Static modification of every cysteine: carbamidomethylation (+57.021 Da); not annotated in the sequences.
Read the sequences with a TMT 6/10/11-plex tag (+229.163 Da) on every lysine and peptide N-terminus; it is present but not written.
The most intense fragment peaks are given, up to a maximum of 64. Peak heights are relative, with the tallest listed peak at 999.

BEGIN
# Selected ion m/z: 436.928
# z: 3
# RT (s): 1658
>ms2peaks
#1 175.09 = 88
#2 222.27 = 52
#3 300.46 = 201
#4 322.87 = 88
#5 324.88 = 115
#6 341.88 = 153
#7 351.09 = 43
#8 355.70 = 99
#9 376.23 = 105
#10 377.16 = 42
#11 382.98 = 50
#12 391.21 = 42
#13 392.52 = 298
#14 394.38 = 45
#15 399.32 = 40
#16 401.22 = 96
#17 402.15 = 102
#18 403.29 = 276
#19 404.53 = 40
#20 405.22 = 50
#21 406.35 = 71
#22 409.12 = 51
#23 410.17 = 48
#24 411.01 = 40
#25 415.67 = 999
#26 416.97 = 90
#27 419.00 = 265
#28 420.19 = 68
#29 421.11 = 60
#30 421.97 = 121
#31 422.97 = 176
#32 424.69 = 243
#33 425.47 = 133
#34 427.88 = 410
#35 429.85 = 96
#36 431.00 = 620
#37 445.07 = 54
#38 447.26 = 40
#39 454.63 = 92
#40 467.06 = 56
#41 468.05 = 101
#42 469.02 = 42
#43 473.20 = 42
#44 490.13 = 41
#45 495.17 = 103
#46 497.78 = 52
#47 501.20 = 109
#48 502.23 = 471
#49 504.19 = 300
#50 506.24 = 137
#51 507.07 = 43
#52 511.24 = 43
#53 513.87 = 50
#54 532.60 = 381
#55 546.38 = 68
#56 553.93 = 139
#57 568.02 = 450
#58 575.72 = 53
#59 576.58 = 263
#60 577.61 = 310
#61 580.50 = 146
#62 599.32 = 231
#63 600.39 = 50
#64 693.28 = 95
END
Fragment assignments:
175.09	y1 +R
502.23	y6
599.32	y7 +P
300.46	y7++
341.88	y11+++
355.70	b5++
504.19	b9++
532.60	b10++ +G
568.02	b11++ +A
431.00	p-H2O+++
600.39	y7 isotope
Interpretation: GRPGLPGAAGAR
Match probability: 95%
PTMs: only the fixed ones | Chemical formula: C53[13C]4H98N19[15N]O15 | Theoretical neutral mass: 1307.7625 Da | Matched intensity: 32% | Protein: Collagen alpha-1(III) chain (COL3A1, P02461) | Order not fixed by the main ion series: R2-L5, G7-A9

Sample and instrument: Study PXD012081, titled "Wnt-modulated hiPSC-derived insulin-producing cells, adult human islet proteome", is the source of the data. Sample species: Homo sapiens. Sample details: run type: fraction series; material: hiPSC-derived pancreatic endocrine cells and adult pancreatic islets (mixed in TMT pool); extract: basic pH reversed-phase peptide fraction. Proteins were digested with trypsin. Setup: Orbitrap Fusion, CID. Expect fragment mass errors of up to 0.5 m/z.